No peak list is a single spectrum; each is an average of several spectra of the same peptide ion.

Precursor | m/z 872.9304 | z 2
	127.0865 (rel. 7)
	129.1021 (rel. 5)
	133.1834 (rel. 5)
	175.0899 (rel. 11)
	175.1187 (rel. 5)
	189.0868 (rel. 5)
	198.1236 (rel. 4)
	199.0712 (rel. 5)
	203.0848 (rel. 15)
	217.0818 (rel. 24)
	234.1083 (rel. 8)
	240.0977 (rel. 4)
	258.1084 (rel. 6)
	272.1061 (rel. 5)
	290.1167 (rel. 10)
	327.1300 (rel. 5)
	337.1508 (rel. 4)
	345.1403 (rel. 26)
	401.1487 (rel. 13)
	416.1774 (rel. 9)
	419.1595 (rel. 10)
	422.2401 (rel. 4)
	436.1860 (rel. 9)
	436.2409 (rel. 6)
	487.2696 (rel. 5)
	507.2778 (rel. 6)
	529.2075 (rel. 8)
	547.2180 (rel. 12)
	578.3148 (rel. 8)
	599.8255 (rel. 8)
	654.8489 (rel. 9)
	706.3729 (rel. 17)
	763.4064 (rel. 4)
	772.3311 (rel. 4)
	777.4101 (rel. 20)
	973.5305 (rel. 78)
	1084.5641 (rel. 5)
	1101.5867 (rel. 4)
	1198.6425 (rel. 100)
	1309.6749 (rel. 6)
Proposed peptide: AMSEQPQPVAGAAASTTK (99%)
Mods: none; Theoretical neutral mass: 1743.8461 Da; Matched intensity: 89%; Cleavages seen: 11 of 17; Source protein: Fosmidomycin resistance protein (fsr, P52067); Organism: Escherichia coli; Order taken from the database: A1-M2, P8-V9, G11-A12, S15-K18
Fragment assignments:
  129.1021 y1-H2O
  175.0899 a2
  189.0868 int ST
  199.0712 int SE-H2O
  203.0848 b2
  217.0818 int SE
  240.0977 int EQ-H2O
  258.1084 int EQ
  272.1061 b3-H2O
  290.1167 b3
  327.1300 int SEQ-H2O
  345.1403 int SEQ
  401.1487 b4-H2O
  419.1595 b4
  422.2401 int PQPV
  436.2409 y4
  487.2696 y11²⁺
  507.2778 y5
  529.2075 b5-H2O
  547.2180 b5
  578.3148 y6
  599.8255 y13²⁺
  654.8489 y14-H2O²⁺
  706.3729 y8
  772.3311 b7
  777.4101 y9
  973.5305 y11
  1084.5641 y12-NH3
  1101.5867 y12
  1198.6425 y13
  1309.6749 y14-NH3

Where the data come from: The sample was taken from Escherichia coli. Fragmented using HCD.